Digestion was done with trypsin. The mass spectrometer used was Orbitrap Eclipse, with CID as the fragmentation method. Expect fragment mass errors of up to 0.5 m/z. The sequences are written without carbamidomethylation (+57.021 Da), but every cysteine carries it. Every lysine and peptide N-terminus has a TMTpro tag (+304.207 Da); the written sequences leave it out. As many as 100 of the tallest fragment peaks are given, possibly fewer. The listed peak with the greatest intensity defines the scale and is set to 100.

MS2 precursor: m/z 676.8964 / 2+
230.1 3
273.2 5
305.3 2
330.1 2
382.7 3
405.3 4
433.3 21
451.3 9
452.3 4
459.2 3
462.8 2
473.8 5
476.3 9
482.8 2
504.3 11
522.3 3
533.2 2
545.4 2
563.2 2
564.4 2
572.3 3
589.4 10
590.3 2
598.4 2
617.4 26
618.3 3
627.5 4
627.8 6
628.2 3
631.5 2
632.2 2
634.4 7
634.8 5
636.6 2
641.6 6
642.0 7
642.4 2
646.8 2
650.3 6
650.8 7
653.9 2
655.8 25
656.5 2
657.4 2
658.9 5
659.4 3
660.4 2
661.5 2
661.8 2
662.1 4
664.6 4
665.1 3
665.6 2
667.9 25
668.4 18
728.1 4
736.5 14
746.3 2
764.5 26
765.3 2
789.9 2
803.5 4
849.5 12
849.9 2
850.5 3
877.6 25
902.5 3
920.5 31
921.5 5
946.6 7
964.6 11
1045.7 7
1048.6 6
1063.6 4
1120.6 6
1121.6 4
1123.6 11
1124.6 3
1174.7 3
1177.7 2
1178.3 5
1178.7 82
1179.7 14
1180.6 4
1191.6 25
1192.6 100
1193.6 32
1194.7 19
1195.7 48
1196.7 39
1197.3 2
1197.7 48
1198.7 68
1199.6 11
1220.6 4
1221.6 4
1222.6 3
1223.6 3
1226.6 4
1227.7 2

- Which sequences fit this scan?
  * QALFLSVDR 0.99

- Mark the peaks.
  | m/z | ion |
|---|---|
| 273.2 | y2-NH3 |
| 405.3 | a1 |
| 433.3 | b1 |
| 476.3 | y4 |
| 504.3 | b2 |
| 572.3 | y5-NH3 |
| 589.4 | y5 or a3 |
| 617.4 | b3 |
| 618.3 | b3 isotope |
| 667.9 | parent-H2O++ |
| 736.5 | y6 |
| 764.5 | b4 |
| 765.3 | b4 isotope |
| 849.5 | y7 |
| 877.6 | b5 |
| 902.5 | y8-H2O |
| 920.5 | y8 |
| 921.5 | y8 isotope |
| 946.6 | b6-H2O |
| 964.6 | b6 |
| 1045.7 | b7-H2O |
| 1063.6 | b7 |
| 1178.7 | b8 |
| 1179.7 | b8 isotope |

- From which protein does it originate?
  Oligopeptide ABC transporter, periplasmic oligopeptide-binding protein OppA (KY5_5861c, A0A291QGP2), residues 338 to 346.

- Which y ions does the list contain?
  y4, y6, y7 and y8.

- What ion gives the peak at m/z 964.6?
  m/z 964.6 is identified as b6, representing the first 6 residues (QALFLS), charge 1+.